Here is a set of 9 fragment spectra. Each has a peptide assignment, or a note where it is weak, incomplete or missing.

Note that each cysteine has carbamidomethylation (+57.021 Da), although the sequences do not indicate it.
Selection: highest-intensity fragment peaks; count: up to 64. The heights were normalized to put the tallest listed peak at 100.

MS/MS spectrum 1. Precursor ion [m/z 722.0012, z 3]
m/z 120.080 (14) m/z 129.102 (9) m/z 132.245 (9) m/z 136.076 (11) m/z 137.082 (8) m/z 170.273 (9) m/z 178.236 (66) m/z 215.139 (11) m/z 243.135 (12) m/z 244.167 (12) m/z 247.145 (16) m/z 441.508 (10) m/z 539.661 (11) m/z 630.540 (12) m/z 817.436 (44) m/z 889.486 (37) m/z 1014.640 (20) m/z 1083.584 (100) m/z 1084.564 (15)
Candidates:
- ELAEINEACDMASELNNIK (prob. 60%)
Fragment matches: 129.102 -> y1-H2O; 215.139 -> a2; 243.135 -> b2; 817.436 -> y7

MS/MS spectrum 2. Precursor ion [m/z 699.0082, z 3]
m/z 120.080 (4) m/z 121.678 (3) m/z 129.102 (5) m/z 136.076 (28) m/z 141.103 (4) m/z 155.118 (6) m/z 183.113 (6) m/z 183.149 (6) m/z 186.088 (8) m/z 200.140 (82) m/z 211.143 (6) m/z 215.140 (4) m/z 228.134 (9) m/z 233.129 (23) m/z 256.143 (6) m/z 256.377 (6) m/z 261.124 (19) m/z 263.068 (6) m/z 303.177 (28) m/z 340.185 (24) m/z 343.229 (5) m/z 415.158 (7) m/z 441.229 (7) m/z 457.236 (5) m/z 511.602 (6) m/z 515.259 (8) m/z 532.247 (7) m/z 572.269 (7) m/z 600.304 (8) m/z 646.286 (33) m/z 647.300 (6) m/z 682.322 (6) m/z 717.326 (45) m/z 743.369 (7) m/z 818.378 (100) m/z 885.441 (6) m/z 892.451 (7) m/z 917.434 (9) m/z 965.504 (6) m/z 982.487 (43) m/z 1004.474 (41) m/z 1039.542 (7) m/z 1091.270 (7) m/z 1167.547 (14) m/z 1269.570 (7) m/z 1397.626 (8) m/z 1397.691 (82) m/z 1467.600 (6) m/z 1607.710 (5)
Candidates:
- NLPYPIETYSVTANNDQR (prob. 99%)
Cleavages seen: 10 of 17
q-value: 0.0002
Source protein: Protein DPCD (LOC113498350, A0A7E5W0M9)
Location: 143-160
Fragment matches: 136.076 -> imm. Y; 183.149 -> int. LP-CO; 186.088 -> int. AN; 200.140 -> a2; 211.143 -> int. LP; 228.134 -> b2; 233.129 -> int. PY-CO; 261.124 -> int. PY; 303.177 -> y2; 340.185 -> int. PIE; 415.158 -> int. ANND; 532.247 -> y4; 600.304 -> int. PYPIE; 646.286 -> y5; 717.326 -> y6; 818.378 -> y7; 917.434 -> y8; 1004.474 -> y9; 1167.547 -> y10; 1397.626 -> y12

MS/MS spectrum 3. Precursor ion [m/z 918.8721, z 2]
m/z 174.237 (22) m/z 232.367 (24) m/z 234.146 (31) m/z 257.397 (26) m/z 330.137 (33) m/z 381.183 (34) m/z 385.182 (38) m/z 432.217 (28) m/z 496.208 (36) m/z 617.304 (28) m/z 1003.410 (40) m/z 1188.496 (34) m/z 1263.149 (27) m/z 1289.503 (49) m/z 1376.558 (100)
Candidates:
- GSQGMSTNATDQYDM[Oxidation]SK (prob. 90%)
Cleavages seen: 7 of 16
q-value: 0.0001
Source protein: Signal recognition particle subunit SRP72 (LOC113495185, A0A7E5VMR2)
Location: 200-216
Fragment matches: 234.146 -> y2; 330.137 -> b4; 381.183 -> y3; 496.208 -> y4; 1003.410 -> y8; 1188.496 -> y10; 1376.558 -> y12

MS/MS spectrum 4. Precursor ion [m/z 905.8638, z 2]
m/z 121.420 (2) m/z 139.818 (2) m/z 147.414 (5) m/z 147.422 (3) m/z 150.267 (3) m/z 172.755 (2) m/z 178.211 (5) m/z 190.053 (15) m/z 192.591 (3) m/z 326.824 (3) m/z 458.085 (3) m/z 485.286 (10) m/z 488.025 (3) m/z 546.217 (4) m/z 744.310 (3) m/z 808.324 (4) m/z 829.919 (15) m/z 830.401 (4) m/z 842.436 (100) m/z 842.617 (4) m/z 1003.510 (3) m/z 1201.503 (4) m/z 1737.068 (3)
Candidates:
- [Acetyl]-M[Oxidation]ENLDGGDIDAGENM[Oxidation]R (prob. 60%)
Fragment matches: 190.053 -> b1; 546.217 -> b4; 808.324 -> y7; 1201.503 -> y12-CH4SO

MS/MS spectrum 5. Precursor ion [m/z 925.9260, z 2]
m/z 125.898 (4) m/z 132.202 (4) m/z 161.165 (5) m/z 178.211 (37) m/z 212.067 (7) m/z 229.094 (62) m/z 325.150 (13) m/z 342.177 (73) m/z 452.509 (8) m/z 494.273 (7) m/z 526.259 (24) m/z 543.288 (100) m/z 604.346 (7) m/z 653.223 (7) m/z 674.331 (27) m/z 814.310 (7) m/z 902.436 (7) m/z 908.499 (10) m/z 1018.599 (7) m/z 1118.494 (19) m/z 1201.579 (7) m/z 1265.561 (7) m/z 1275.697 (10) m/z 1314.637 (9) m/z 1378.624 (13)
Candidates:
- NNLMLM[Oxidation]DTVEMPANNK (prob. 99%)
Cleavages seen: 8 of 15
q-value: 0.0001
Source protein: Methyltransferase-like 26 isoform X1 (LOC113496628, A0A7E5VU93)
Location: 205-220
Fragment matches: 212.067 -> b2-NH3; 229.094 -> b2; 325.150 -> b3-NH3; 342.177 -> b3; 526.259 -> y5-NH3; 543.288 -> y5; 674.331 -> y6; 902.436 -> y8; 1118.494 -> y10; 1265.561 -> y11; 1314.637 -> y12-CH4SO; 1378.624 -> y12

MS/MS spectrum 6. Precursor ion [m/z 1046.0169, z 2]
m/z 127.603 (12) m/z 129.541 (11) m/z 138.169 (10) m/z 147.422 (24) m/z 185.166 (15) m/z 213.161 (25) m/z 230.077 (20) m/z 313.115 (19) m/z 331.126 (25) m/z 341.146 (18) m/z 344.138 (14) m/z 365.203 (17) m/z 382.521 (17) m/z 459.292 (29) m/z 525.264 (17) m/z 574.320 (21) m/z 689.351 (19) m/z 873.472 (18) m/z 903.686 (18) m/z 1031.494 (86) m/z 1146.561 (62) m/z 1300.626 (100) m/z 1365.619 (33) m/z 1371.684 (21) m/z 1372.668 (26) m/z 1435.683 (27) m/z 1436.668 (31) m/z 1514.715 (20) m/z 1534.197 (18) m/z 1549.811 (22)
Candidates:
- VINDTLAAM[Oxidation]DSAALDDLQAK (prob. 90%)
Cleavages seen: 7 of 19
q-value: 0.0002
Source protein: Glycine--tRNA ligase (LOC113494610, A0A7E5VKI3)
Location: 510-529
Fragment matches: 185.166 -> a2; 213.161 -> b2; 313.115 -> int. NDT-H2O; 331.126 -> int. NDT; 459.292 -> y4; 525.264 -> b5-H2O; 574.320 -> y5; 689.351 -> y6; 873.472 -> y8; 1146.561 -> y11; 1371.684 -> y14-CH4SO; 1435.683 -> y14

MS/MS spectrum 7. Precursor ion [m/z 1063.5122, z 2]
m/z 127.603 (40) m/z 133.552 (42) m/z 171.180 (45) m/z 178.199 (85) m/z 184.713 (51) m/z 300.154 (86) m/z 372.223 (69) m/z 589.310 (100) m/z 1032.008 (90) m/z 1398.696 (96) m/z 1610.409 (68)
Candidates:
- AVEVQHGVAAM[Oxidation]SLDSGDAGPAK (prob. 60%)
Fragment matches: 300.154 -> b3; 372.223 -> y4

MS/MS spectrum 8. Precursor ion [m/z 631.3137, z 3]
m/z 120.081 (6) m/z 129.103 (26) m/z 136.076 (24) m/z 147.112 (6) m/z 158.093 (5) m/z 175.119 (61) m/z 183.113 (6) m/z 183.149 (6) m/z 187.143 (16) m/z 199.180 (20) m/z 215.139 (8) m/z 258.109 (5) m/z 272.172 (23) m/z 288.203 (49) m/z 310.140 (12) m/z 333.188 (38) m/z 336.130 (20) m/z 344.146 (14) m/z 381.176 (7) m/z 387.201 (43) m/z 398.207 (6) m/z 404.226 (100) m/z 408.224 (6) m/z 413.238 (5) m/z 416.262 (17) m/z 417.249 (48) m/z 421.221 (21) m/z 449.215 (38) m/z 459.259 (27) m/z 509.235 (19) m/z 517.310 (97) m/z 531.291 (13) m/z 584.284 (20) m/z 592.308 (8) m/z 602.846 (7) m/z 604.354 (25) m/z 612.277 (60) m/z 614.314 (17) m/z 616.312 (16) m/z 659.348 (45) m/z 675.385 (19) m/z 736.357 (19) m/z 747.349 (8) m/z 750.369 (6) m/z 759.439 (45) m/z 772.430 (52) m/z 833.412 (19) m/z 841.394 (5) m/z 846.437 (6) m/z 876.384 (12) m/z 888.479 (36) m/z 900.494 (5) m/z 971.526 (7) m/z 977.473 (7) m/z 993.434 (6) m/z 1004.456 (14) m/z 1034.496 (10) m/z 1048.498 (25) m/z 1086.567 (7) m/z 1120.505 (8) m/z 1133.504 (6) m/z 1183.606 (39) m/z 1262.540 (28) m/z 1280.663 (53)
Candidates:
- LKDQMMEQEELIAGTR (prob. 99%)
Cleavages seen: 9 of 15
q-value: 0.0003
Source protein: Kinesin-like protein (LOC113504608, A0A7E5WR31)
Location: 453-468
Fragment matches: 158.093 -> y1-NH3; 175.119 -> y1; 333.188 -> y3; 387.201 -> y4-NH3; 404.226 -> y4; 517.310 -> y5; 616.312 -> b5; 747.349 -> b6; 759.439 -> y7; 888.479 -> y8; 1004.456 -> b8; 1133.504 -> b9; 1262.540 -> b10

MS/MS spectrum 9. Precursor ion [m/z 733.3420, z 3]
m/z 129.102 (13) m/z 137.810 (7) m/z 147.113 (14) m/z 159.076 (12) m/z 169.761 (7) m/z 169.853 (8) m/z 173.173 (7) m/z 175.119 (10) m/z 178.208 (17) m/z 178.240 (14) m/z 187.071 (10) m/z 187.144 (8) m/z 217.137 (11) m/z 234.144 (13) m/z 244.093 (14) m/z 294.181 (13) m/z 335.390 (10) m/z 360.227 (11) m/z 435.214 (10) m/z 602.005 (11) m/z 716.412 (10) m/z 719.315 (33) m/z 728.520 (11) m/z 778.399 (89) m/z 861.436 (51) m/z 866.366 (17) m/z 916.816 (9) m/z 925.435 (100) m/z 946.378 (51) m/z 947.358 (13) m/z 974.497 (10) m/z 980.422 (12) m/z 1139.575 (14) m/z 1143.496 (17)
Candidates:
- IGDSSGNEADITLM[Oxidation]GSDTAISK (prob. 90%)
Cleavages seen: 6 of 21
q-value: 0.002
Source protein: RNA helicase (LOC113499171, A0A7E5W479)
Location: 115-136
Fragment matches: 129.102 -> y1-H2O; 147.113 -> y1; 159.076 -> int. AD-CO; 187.071 -> int. AD; 234.144 -> y2; 244.093 -> int. NE; 778.399 -> y8; 861.436 -> y9-CH4SO; 925.435 -> y9; 946.378 -> b10; 1139.575 -> y11; 1143.496 -> b12-NH3

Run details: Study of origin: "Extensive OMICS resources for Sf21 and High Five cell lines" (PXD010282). The study's record names Spodoptera frugiperda and Trichoplusia ni. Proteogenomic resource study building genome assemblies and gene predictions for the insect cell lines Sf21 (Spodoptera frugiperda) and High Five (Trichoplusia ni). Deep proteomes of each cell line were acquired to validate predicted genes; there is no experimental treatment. The proteins were cleaved with trypsin. The software merged each recognised isotope cluster into one peak at charge 1.